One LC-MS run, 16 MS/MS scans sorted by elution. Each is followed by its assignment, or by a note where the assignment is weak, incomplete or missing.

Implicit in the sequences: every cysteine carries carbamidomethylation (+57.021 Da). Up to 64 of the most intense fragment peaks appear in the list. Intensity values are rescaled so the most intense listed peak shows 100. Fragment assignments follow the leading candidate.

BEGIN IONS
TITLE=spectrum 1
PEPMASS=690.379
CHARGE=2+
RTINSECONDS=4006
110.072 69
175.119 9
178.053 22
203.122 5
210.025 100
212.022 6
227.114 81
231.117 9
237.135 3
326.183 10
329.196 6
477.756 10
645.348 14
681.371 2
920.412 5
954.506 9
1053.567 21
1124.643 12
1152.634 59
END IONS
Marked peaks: 227.114 = y2 | 326.183 = y3 | 954.506 = b9 | 477.756 = b9++ | 1053.567 = b10 | 1152.634 = b11 | 645.348 = b12++ | 1124.643 = a11 | 681.371 = prec-NH3++ | 237.135 = internal VH | 110.072 = immonium H
Best hit: QTRPVGSEVVVHA via the M+1 peak
P(correct): 85%
Other candidates: nothing close
PTMs: none | Formula: C59H99N19O19 | Bonds covered: 4 of 12 | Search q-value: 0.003 | Organism: Pseudomonas putida

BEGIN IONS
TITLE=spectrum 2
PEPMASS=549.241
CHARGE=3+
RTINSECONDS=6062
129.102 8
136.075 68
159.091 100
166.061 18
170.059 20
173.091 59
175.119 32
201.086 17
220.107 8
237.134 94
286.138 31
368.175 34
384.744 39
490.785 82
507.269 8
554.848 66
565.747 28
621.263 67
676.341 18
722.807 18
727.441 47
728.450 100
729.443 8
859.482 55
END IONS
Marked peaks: 175.119 = y1 | 676.341 = y6 | 565.747 = y10++ | 722.807 = y12++ | 201.086 = b2 | 621.263 = y11-NH3++ | 173.091 = a2 | 159.091 = immonium W
Best hit: AEWQDSDHAEGLMR via the M+1 peak
P(correct): 80%
Other candidates: nothing close

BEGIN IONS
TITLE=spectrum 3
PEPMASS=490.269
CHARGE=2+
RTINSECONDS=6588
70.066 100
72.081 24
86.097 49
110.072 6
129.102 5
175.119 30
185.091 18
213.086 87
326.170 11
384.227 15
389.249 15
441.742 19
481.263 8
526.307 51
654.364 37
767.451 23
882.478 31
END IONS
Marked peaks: 175.119 = y1 | 389.249 = y3 | 526.307 = y4 | 654.364 = y5 | 767.451 = y6 | 384.227 = y6++ | 882.478 = y7 | 441.742 = y7++ | 213.086 = b2 | 326.170 = b3 | 185.091 = a2 | 481.263 = prec-H2O++ | 70.066 = immonium P | 86.097 = immonium L/I | 110.072 = immonium H
Best hit: PDIQHTIR
P(correct): 99%
Other candidates: nothing close
PTMs: none | Formula: C42H70N14O13 | Bonds covered: 6 of 7 | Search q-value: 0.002 | Organism: Pseudomonas putida

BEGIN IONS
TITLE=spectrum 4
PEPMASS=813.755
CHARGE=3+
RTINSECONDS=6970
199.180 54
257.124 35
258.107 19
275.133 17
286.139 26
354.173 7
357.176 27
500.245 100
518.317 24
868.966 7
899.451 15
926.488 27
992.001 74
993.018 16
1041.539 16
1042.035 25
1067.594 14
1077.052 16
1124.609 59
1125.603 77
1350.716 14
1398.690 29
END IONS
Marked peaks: 868.966 = y15++ | 926.488 = y16++ | 992.001 = y17++ | 1041.539 = y18++ | 1077.052 = y19++ | 286.139 = b3 | 357.176 = b4 | 1042.035 = y18++ 13C
Best hit: GEVAVMDIHDETGKVIVEQGRR via the M+1 peak
P(correct): 60%
Other candidates: nothing close

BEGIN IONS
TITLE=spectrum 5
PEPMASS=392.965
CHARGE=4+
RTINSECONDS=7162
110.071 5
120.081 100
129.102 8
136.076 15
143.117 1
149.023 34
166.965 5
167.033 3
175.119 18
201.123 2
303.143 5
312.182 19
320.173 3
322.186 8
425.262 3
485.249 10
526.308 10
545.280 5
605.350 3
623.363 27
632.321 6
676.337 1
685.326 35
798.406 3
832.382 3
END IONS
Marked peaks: 175.119 = y1 | 312.182 = y2 | 425.262 = y3 | 526.308 = y4 | 623.363 = y5 | 605.350 = y5-H2O | 110.071 = immonium H | 120.081 = immonium F
Best hit: FGIRENDLPTLHR via the M+1 peak
P(correct): 90%
Other candidates: FGVQERDLPTLHR via the M+1 peak (prob. 10%)
Another sequence also explains some of the peaks.
PTMs: none | Formula: C69H110N22O20 | Bonds covered: 5 of 12 | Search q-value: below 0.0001 | Organism: Pseudomonas putida

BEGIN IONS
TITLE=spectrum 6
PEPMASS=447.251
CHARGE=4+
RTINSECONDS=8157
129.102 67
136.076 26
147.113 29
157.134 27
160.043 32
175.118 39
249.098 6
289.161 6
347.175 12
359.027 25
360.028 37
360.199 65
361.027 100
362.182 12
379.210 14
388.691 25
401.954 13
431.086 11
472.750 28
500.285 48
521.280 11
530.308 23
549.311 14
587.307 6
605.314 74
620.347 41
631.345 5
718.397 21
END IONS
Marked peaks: 175.118 = y1 | 289.161 = y2 | 360.199 = y3 | 530.308 = y5 | 631.345 = y6 | 379.210 = b3 | 472.750 = b8++ | 521.280 = b9++ | 362.182 = b3-NH3
Best hit: IQHLSLHDPLTGLANR via the M+1 peak
P(correct): 99%
Other candidates: nothing close
PTMs: none | Formula: C78H129N25O23 | Bonds covered: 8 of 15 | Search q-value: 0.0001 | Organism: Pseudomonas putida

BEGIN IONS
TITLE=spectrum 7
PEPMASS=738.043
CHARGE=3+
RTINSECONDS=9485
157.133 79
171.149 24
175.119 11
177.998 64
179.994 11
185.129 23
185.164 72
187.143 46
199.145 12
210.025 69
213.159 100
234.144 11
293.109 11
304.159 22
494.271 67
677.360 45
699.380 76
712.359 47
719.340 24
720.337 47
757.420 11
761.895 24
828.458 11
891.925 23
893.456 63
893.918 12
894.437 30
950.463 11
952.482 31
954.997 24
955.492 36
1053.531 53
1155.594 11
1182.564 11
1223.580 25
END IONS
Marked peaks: 175.119 = y1 | 699.380 = y7 | 893.456 = y9 | 712.359 = y14++ | 761.895 = y15++ | 185.129 = b2 | 157.133 = a2
Best hit: ALGSVEMVTVCAVGHPLAGEGR via the M+2 peak
P(correct): 90%
Other candidates: nothing close
PTMs: only the fixed ones | Formula: C93H156N28O30S2 | Bonds covered: 6 of 21 | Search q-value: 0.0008 | Organism: Pseudomonas putida

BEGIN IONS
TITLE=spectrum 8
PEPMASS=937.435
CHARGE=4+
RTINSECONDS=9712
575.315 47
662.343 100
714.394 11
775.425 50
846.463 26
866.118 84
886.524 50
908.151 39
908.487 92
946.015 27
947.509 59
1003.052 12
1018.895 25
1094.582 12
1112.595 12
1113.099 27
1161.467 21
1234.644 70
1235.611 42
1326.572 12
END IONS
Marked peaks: 575.315 = y5 | 662.343 = y6 | 775.425 = y7 | 846.463 = y8 | 947.509 = y9 | 1094.582 = y10 | 714.394 = b6 | 1326.572 = b24++
Best hit: MRELALQSAN[Deamidated]GSNSDDDRASM[Oxidation]QQEFTALSGELTR via the M+1 peak
P(correct): 25%
Other candidates: MRELALQSANGSNSDDDRASM[Oxidation]QQEFTALSGELTR via the M+2 peak (prob. 20%); MRELALQSANGSN[Deamidated]SDDDRASM[Oxidation]QQEFTALSGELTR via the M+1 peak (prob. 5%)
A deamidated peptide is hard to tell from a heavier isotope of the unmodified one.

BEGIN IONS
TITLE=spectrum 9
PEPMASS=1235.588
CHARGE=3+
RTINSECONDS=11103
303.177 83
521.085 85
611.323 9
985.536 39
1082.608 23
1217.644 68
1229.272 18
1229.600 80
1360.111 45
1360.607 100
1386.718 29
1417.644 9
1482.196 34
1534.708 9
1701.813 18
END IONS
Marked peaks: 303.177 = y2 | 1534.708 = y14 | 1360.111 = y24++ | 1417.644 = y25++ | 985.536 = b8 | 1082.608 = b9 | 611.323 = b5-H2O | 1229.272 = prec-H2O+++ | 1229.600 = prec-NH3+++ | 1360.607 = y24++ 13C
Best hit: EILSWLKDPATQFPDQYHSTENGVCAGQIDQR via the M+1 peak
P(correct): 55%
Other candidates: nothing close

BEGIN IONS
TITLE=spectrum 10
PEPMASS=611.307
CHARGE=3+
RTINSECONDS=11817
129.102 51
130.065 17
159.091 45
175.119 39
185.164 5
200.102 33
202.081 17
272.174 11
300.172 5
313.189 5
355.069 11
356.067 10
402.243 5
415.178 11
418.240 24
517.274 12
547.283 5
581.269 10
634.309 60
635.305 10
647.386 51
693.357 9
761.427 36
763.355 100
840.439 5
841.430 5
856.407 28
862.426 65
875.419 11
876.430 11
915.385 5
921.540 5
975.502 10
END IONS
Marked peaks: 175.119 = y1 | 418.240 = y4 | 547.283 = y5 | 634.309 = y6 | 763.355 = y7 | 862.426 = y8 | 975.502 = y9 | 200.102 = b2 | 313.189 = b3 | 856.407 = b7 | 272.174 = internal WL-CO | 300.172 = internal WL | 415.178 = internal PMW | 159.091 = immonium W
Best hit: AQLEPMWLVESESGVR via the M+1 peak
P(correct): 99%
Other candidates: nothing close
PTMs: none | Formula: C80H127N21O26S | Bonds covered: 9 of 15 | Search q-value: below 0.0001 | Organism: Pseudomonas putida

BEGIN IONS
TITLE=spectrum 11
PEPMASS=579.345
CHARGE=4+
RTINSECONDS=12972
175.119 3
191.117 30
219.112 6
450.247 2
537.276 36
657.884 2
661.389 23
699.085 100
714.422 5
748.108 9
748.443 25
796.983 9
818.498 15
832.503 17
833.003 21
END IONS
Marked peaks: 175.119 = y1 | 450.247 = y3 | 537.276 = y4 | 657.884 = y12++ | 714.422 = y13++ | 661.389 = y18+++ | 699.085 = y19+++ | 748.108 = y20+++ | 219.112 = b2 | 796.983 = b15++ | 832.503 = b16++ | 191.117 = a2 | 748.443 = y20+++ 13C | 833.003 = b16++ 13C
Best hit: AFLIRDGLLLRPLGGALSQFR via the M+1 peak
P(correct): 99%
Other candidates: nothing close
PTMs: none | Formula: C107H177N31O26 | Bonds covered: 10 of 20 | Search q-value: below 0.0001 | Organism: Pseudomonas putida

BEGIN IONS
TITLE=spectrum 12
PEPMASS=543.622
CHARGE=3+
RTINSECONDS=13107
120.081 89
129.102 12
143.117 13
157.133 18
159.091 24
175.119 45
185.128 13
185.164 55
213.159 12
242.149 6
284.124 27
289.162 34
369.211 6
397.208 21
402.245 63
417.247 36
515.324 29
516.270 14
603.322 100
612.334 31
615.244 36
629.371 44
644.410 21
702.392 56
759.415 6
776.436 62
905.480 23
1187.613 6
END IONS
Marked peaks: 175.119 = y1 | 417.247 = y3 | 603.322 = y4 | 702.392 = y5 | 1187.613 = y10 | 213.159 = b2 | 185.164 = a2 | 615.244 = internal PMGEEA | 159.091 = immonium W
Best hit: LVPMGEEAVVWLER via the M+1 peak
P(correct): 90%
Other candidates: nothing close
PTMs: none | Formula: C74H118N18O21S | Bonds covered: 6 of 13 | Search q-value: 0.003 | Organism: Pseudomonas putida

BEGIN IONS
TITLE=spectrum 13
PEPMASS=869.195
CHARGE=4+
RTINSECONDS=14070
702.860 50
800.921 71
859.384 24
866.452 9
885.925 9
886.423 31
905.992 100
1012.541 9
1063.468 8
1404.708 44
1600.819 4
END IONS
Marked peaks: 1404.708 = y12 | 702.860 = y12++ | 1600.819 = y14 | 800.921 = y14++ | 905.992 = y16++ | 1012.541 = y18++ | 1063.468 = b9
Best hit: LFCDEIEVGMVGVNVPLPVPVAYHSFGGWKR via the M+1 peak
P(correct): 60%
Other candidates: nothing close

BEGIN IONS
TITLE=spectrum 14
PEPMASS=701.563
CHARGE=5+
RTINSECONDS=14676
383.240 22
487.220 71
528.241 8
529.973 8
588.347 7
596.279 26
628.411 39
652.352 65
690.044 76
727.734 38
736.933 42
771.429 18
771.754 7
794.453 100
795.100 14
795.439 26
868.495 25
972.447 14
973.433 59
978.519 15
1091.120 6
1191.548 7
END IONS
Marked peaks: 628.411 = y6 | 383.240 = y7++ | 588.347 = y11++ | 736.933 = y14++ | 978.519 = y19++ | 771.754 = y22+++ | 795.439 = y23+++ | 528.241 = b5 | 973.433 = b9 | 1191.548 = b11
Best hit: PNTQSPYNAFAMLLSSN[Deamidated]GHPVTPAELHGLLIGR
P(correct): 75%
Other candidates: PNTQSPYNAFAMLLSSNGHPVTPAELHGLLIGR via the M+1 peak (prob. 15%)
A deamidated peptide is hard to tell from a heavier isotope of the unmodified one.
Organism: Pseudomonas putida

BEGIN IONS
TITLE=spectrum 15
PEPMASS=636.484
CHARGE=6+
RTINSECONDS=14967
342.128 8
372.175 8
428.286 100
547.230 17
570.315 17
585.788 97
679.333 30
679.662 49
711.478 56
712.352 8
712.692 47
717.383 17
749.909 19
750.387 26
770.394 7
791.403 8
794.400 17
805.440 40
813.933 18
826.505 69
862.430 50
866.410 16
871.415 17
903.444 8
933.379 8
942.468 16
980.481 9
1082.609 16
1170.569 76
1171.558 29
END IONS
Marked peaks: 770.394 = y6 | 942.468 = y8 | 1170.569 = y10 | 585.788 = y10++ | 903.444 = y16++ | 679.333 = y18+++ | 712.352 = y19+++ | 570.315 = b5 | 717.383 = b6 | 372.175 = internal IEE | 679.662 = y18+++ 13C | 712.692 = y19+++ 13C
Best hit: VVIEEFLDGEEASFIVMVDGHNVLPMATSQDHKR via the M+1 peak
P(correct): 60%
Other candidates: nothing close

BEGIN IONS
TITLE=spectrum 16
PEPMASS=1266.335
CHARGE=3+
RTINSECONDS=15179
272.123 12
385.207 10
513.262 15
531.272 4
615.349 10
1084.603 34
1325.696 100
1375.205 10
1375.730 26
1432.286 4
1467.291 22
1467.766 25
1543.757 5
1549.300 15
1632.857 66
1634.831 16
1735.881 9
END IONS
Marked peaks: 1084.603 = y9 | 1325.696 = y24++ | 1375.205 = y25++ | 1467.291 = y27++ | 1632.857 = y30++ | 531.272 = b5 | 272.123 = b3-H2O | 385.207 = b4-H2O | 513.262 = b5-H2O | 1467.766 = b15-NH3 | 615.349 = internal PAYALV
Best hit: TTSLQPAYALVPGANLEAYVHTVNSIPLLTVEQER via the M+2 peak
P(correct): 60%
Other candidates: nothing close

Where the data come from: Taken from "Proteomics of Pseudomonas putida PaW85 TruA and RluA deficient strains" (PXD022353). Biological source: Pseudomonas putida KT2440. Sample details: strain: PaW85 (KT2440 isogenic); material: whole cells; genotype: wild type; medium: M9 glucose + casamino acids; time: mid-log phase. Enzymatic digestion was performed using trypsin. Data were collected on LTQ Orbitrap XL.